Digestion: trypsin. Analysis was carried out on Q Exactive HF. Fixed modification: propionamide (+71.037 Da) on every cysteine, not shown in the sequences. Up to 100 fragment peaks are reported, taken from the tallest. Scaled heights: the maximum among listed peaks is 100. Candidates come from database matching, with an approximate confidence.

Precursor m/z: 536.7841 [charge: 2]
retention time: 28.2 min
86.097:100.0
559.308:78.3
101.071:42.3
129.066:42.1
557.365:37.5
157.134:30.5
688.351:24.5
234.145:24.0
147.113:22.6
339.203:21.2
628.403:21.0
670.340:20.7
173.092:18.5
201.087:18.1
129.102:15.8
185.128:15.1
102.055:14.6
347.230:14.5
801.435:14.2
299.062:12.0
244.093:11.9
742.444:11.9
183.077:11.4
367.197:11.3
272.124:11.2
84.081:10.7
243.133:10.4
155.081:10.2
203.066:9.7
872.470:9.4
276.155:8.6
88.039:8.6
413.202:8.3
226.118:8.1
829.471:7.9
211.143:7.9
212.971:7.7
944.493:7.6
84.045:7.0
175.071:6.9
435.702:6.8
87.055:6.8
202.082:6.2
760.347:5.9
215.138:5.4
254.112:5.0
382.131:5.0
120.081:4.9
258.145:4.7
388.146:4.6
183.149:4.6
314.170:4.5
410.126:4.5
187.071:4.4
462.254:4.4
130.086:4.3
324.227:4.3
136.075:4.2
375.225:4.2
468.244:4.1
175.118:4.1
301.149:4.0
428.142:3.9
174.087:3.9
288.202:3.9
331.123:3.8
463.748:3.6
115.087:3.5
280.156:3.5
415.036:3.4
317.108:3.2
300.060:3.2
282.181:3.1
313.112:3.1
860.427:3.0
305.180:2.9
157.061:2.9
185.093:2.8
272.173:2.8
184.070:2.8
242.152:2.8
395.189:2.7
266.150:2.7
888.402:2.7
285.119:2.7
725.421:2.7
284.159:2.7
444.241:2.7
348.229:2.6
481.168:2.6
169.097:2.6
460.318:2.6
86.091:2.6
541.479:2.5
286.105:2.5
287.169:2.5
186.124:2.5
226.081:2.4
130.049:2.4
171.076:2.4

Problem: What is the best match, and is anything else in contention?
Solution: EAALEPSVEK, 90%

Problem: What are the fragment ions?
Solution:
L/I immonium 86.097
y5 559.308
y6 688.351
y1 147.113
y6-H2O 670.340
a2 173.092
b2 201.087
y1-H2O 129.102
a1 102.055
y7 801.435
b2-H2O 183.077
b4-H2O 367.197
b3 272.124
K-NH3 immonium 84.081
y8 872.470
y2 276.155
internal-EPSV 413.202
E-H2O immonium 84.045
b3-H2O 254.112
y2-H2O 258.145
internal-ALE 314.170
y4 462.254
y1-NH3 130.086
y3 375.225
y9-NH3(2+) 463.748
y5(2+) 280.156
internal-PSV-H2O 266.150
internal-PSV 284.159
y4-H2O 444.241

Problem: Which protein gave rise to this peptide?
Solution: Growth hormone inducible transmembrane protein (GHITM, Q3SZK3), residues 64 to 73 (not unique: other genes encoding it, 1).

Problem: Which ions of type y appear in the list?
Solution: y1, y2, y3, y4, y5, y6, y7 and y8.